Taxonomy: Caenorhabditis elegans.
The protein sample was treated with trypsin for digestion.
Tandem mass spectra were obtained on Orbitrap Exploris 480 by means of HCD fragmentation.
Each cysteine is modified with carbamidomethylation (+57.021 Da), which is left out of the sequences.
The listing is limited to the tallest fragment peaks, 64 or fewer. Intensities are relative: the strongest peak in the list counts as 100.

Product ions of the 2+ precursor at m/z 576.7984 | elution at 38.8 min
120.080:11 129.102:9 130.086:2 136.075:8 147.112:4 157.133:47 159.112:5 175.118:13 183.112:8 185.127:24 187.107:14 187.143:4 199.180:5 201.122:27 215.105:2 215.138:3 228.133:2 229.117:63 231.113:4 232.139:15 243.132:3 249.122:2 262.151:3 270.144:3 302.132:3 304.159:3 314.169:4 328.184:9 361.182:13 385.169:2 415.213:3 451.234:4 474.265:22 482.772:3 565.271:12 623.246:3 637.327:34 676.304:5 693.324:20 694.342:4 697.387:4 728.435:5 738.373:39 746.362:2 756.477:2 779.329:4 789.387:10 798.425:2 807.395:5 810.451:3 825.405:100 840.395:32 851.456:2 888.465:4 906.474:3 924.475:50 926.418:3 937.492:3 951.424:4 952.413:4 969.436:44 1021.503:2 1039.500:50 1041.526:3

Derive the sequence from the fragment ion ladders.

Precursor m/z 576.7984, charge 2+, neutral mass 1151.582 Da.

y-ion series, C-terminus onward, starting at 19.018 (water plus a proton):
y1 175.118: +156.100 = R
y2 232.139: +57.021 = G
y3 361.182: +129.043 = E
y4 474.265: +113.083 = L/I
y5 637.327: +163.062 = Y
y6 738.373: +101.046 = T
y7 825.405: +87.032 = S
y8 924.475: +99.070 = V
y9 1039.500: +115.025 = D
Spacing between the final y ion and MH+: 113.09 = L/I

Take a proton (1.007) as the start and read the b series from the N-terminus:
b2 229.117: +228.110 = a mass that would fit D + L/I, or E + V, or M + P
b3 328.184: +99.067 = V
b4 415.213: +87.029 = S

Matched peptide: IDVSTYIEGR. Calculated mass: 1151.582 Da. Note that the steps do not separate L from I.

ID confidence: very high
Annotation: 825.405 -> y7, 229.117 -> b2, 1039.500 -> y9, 924.475 -> y8, 738.373 -> y6, 637.327 -> y5, 201.122 -> a2, 474.265 -> y4, 232.139 -> y2, 187.107 -> int(VS), 175.118 -> y1, 361.182 -> y3, 328.184 -> b3, 136.075 -> immonium Y, 159.112 -> int(VS-CO), 807.395 -> y7-H2O, 243.132 -> int(IE), 302.132 -> int(DVS), 415.213 -> b4, 215.138 -> int(IE-CO)